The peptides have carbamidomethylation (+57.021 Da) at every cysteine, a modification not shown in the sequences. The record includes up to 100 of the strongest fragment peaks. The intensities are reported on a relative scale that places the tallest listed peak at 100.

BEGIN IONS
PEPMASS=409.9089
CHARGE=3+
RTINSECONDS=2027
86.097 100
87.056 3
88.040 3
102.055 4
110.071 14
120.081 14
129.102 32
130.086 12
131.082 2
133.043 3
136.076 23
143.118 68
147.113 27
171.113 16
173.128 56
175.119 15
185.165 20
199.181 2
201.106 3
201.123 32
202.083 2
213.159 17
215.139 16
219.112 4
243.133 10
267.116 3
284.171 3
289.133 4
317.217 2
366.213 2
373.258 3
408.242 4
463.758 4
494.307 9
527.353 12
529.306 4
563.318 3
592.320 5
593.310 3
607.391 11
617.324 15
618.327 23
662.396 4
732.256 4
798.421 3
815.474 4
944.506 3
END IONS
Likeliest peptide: AVLECKPLGIK (near certain, 99%)
PTMs: only the fixed ones
Chemical formula: C55H98N14O15S
Calculated monoisotopic mass: 1226.7057 Da
Precursor mass error: -0.7 ppm
Share of listed intensity explained: 58%
Bond coverage: 7 of 10
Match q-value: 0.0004
Species: Homo sapiens
Precursor neutral mass: 1226.705 Da
Order taken from the database: A1-V2, C5-K6, G9-I10
What each peak is: immonium L/I = 86.097, a(2) = 143.118, y(1)-H2O = 129.102, y(1) = 147.113, internal-VL-CO = 185.165, internal-VL = 213.159, b(2) = 171.113, internal-LE-CO = 215.139, y(1)-NH3 = 130.086, y(5) = 527.353, internal-LE = 243.133, immonium E = 102.055, y(7) = 815.474, y(9) 2+ = 529.306, internal-CK = 289.133, y(7) 2+ = 408.242, y(8)-H2O 2+ = 463.758, y(8) = 944.506, b(7) = 798.421, immonium C(cam) = 133.043, y(3) = 317.217

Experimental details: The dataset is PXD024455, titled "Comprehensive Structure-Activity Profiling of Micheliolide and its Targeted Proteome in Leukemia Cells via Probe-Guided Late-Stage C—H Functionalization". The sample was prepared from Homo sapiens. Conditions of this sample: strain: M9-ENL1; material: cell lysate; extract: neutravidin pull-down with biotinylated micheliolide probe. Proteolytic enzyme: trypsin. Mass spectrometer: Q Exactive Plus. Fragmentation method: HCD.